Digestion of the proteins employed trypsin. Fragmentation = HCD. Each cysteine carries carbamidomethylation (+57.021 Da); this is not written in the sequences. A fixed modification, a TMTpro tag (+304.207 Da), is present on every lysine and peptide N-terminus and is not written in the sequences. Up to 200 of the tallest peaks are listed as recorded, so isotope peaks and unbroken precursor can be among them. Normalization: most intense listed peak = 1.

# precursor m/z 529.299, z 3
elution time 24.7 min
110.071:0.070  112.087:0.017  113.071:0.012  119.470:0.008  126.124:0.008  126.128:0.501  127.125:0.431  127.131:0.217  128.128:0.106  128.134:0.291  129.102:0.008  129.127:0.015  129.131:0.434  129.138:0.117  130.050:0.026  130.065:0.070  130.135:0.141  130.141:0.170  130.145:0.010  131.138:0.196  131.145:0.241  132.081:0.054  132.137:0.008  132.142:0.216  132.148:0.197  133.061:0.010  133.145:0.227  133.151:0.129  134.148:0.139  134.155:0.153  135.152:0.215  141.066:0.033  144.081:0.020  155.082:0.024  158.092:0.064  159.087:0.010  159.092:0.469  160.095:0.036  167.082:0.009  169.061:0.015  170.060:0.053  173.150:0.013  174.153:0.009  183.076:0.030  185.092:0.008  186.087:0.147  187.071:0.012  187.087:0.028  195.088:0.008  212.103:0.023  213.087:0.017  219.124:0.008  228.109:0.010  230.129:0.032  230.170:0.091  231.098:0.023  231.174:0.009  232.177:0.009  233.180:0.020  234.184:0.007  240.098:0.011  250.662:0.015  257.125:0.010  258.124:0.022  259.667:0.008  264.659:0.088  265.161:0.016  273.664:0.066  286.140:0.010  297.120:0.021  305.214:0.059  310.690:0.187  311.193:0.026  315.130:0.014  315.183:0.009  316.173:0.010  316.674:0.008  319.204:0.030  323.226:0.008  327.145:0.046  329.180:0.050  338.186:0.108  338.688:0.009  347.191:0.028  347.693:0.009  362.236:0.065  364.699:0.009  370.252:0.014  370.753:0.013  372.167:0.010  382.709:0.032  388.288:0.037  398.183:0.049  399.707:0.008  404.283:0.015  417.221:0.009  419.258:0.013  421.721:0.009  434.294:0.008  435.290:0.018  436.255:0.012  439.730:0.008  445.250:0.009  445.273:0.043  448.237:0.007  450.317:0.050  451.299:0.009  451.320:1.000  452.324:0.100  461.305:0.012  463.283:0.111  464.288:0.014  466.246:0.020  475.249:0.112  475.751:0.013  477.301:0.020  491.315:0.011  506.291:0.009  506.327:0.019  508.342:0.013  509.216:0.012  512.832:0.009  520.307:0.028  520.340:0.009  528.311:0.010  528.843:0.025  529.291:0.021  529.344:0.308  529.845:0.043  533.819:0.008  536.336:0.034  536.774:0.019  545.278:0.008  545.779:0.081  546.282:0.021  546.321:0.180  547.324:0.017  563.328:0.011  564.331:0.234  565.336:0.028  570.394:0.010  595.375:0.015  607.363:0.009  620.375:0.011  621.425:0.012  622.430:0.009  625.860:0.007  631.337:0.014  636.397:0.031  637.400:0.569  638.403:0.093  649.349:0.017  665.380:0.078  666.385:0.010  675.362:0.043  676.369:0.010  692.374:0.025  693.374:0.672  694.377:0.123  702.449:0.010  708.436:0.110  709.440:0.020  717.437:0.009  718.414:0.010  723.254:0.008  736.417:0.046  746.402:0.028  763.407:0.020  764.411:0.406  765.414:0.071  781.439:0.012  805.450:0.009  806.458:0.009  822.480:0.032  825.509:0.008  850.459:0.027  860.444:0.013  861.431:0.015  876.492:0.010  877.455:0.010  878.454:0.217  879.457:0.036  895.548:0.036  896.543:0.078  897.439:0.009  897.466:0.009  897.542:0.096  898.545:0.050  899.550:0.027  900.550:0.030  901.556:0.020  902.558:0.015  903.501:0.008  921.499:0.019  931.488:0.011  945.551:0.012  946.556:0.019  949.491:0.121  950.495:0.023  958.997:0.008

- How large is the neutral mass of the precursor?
  First m/z − 1.00728, then × 3: 1584.875 Da.

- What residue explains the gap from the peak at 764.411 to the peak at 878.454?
  Spacing 114.043 -> asparagine (N), residue mass 114.043.

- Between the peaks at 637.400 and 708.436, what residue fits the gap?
  The gap equals 71.036 and corresponds to alanine (A), which has a residue mass of 71.037.

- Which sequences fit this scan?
  GTTEANAWK
Assignment confidence: 99%

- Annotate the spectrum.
  126.124 [tag reporter], 126.128 [tag reporter], 127.125 [tag reporter], 127.131 [tag reporter], 128.128 [tag reporter], 128.134 [tag reporter], 129.127 [tag reporter], 129.131 [tag reporter], 129.138 [tag reporter], 130.135 [tag reporter], 130.141 [tag reporter], 130.145 [tag reporter], 131.138 [tag reporter], 131.145 [tag reporter], 132.137 [tag reporter], 132.142 [tag reporter], 132.148 [tag reporter], 133.145 [tag reporter], 133.151 [tag reporter], 134.148 [tag reporter], 134.155 [tag reporter], 135.152 [tag reporter], 158.092 [int. AN-28], 159.092 [W immonium], 160.095 [W immonium iso1], 186.087 [int. AN], 213.087 [int. TE-18], 230.129 [int. AW-28], 231.098 [int. TE], 257.125 [int. ANA], 258.124 [int. AW], 297.120 [int. EAN-18], 305.214 [tag ion], 310.690 [y2-17^2], 311.193 [y2-17^2 iso1], 315.130 [int. EAN], 319.204 [y2^2], 362.236 [b1], 372.167 [int. NAW], 434.294 [y1-17], 435.290 [a2], 445.273 [b2-18], 451.320 [y1], 452.324 [y1 iso1], 463.283 [b2], 464.288 [b2 iso1], 536.336 [a3], 546.321 [b3-18], 547.324 [b3-18 iso1], 564.331 [b3], 565.336 [b3 iso1], 620.375 [y2-17], 637.400 [y2], 638.403 [y2 iso1], 665.380 [a4], 666.385 [a4 iso1], 675.362 [b4-18], 676.369 [b4-18 iso1], 693.374 [b4], 694.377 [b4 iso1], 708.436 [y3], 709.440 [y3 iso1], 736.417 [a5], 746.402 [b5-18], 764.411 [b5], 765.414 [b5 iso1], 805.450 [y4-17], 806.458 [y4-17 iso1], 822.480 [y4], 850.459 [a6], 860.444 [b6-18], 861.431 [b6-17], 876.492 [y5-17], 878.454 [b6], 879.457 [b6 iso1], 921.499 [a7], 931.488 [b7-18], 949.491 [b7], 950.495 [b7 iso1]

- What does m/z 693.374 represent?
  The peak at m/z 693.374 is assigned to b4, which represents the first 4 residues (GTTE), charge 1+.

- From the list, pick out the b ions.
  b1, b2, b3, b4, b5, b6 and b7.